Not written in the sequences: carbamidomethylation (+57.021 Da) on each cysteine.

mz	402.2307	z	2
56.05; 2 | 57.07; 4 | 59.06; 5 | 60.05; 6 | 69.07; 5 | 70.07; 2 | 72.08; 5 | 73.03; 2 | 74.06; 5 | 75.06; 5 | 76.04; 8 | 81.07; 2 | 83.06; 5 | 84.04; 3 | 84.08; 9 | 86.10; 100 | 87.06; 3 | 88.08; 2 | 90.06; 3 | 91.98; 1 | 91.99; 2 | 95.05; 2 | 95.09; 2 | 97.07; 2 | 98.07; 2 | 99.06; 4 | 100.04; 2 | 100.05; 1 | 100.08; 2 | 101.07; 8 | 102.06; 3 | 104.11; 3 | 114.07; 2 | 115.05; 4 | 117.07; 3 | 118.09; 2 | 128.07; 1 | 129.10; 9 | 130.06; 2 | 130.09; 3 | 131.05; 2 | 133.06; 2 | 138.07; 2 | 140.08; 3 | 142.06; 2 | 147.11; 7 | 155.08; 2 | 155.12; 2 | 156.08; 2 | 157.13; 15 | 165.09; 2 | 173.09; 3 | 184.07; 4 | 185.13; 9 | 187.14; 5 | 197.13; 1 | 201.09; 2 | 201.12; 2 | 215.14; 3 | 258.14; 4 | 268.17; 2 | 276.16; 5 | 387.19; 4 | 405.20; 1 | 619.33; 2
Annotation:
  147.11 y1
  276.16 y2
  405.20 y3
  619.33 y5
  185.13 b2
  129.10 y1-18
  130.09 y1-17
  258.14 y2-18
  387.19 y3-18
  268.17 b3-18
  157.13 a2
  155.08 internal AT-18
  173.09 internal AT
  187.14 internal TI-28
  197.13 internal TI-18
  215.14 internal TI
  74.06 imm. T
  84.04 imm. E-18
  84.08 imm. K-17
  86.10 imm. L/I
  102.06 imm. E
ID: IATIEEK
Probability correct: 0.85
Other candidates: -
Mods: none
Chemical formula: C35H62N8O13
Calculated mass: 802.4436 Da
Precursor error: +4.0 ppm
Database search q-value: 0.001
Measured neutral mass: 802.447 Da
Specificity: one end was not made by the enzyme

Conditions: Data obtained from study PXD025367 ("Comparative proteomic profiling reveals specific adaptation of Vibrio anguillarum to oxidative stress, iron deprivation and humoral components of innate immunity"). Sample details: organism: Vibrio anguillarum. Proteins were digested with trypsin. Instrument: Q Exactive, HCD.